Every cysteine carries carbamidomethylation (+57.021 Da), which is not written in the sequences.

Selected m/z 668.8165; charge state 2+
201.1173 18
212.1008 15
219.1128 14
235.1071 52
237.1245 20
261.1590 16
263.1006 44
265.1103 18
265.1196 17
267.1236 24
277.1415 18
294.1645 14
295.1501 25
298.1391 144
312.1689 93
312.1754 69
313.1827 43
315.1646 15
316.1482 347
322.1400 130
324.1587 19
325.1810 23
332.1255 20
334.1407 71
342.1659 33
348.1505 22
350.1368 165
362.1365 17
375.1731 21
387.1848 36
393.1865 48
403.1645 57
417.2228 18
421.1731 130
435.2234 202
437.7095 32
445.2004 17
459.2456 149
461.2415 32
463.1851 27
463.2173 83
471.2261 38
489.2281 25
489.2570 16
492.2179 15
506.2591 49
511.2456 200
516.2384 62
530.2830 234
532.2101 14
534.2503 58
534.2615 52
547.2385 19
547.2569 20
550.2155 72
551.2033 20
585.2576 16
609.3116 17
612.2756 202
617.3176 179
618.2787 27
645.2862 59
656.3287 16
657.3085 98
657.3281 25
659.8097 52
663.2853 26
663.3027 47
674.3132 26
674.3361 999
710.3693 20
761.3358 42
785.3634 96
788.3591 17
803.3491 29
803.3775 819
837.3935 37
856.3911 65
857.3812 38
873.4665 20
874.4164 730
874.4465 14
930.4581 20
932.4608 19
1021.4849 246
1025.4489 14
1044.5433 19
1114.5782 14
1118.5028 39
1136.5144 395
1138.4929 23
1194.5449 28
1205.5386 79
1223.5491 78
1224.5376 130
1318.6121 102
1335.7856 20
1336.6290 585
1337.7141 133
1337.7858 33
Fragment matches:
- y2, 312.1754
- y3, 459.2456
- y4, 530.2830
- y5, 617.3176
- y6, 674.3361
- y7, 803.3775
- y8, 874.4164
- y8^2, 437.7095
- y9, 1021.4849
- y9^2, 511.2456
- y10, 1136.5144
- y11, 1223.5491
- y11^2, 612.2756
- b3, 316.1482
- b4, 463.2173
- b5, 534.2503
- b6, 663.3027
- b10, 1025.4489
- y2-H2O, 294.1645
- y2-NH3, 295.1501
- y6-H2O, 656.3287
- y6-NH3, 657.3085
- y7-H2O, 785.3634
- y7-H2O^2, 393.1865
- y8-H2O, 856.3911
- y8-NH3, 857.3812
- y10-H2O, 1118.5028
- y11-H2O, 1205.5386
- b3-H2O, 298.1391
- b4-H2O, 445.2004
- b5-H2O, 516.2384
- b6-H2O, 645.2862
- a4, 435.2234
- a5, 506.2591
- parent-H2O^2, 659.8097
- parent, 1336.6290
- int FA, 219.1128
- int DF-CO, 235.1071
- int DF, 263.1006
- int SDF-H2O, 332.1255
- int DFA, 334.1407
- int SDF, 350.1368
- int SDFA, 421.1731
- int DFAE, 463.1851
Candidates:
#1 LSDFAEGSAFHR - confident, 99%
Modified residues: none
Formula: C59H85N17O19
Cleavages seen: 10 of 11
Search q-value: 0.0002
From protein: 2-oxoglutarate dehydrogenase E1 component (sucA, A0A0H3C4B5)
Protein positions: 833-844
Taxon: Caulobacter vibrioides
Measured neutral mass: 1335.618 Da

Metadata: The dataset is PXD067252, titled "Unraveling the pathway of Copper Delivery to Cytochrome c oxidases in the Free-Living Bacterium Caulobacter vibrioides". Sample: Caulobacter vibrioides NA1000. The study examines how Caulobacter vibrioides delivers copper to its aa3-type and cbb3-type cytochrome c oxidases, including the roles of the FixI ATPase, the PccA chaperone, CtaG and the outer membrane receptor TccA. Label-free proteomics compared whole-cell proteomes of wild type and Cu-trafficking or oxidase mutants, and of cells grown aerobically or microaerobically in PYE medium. The sample: strain: NA1000; material: whole cells. The protease used was trypsin. Instrument: timsTOF Pro.